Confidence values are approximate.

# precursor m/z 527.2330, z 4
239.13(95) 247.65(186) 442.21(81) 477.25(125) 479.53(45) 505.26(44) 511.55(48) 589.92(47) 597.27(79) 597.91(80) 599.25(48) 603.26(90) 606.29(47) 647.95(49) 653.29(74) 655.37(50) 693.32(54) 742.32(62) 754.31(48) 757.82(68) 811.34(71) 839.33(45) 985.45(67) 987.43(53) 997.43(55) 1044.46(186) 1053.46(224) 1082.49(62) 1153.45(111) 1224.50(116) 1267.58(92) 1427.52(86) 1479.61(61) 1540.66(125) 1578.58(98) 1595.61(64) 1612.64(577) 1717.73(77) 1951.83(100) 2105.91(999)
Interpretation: no confident match

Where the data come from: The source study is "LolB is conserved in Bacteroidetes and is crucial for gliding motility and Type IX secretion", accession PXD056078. The material is from Flavobacterium johnsoniae. The enzyme used for digestion was trypsin. MS/MS acquired on timsTOF Pro.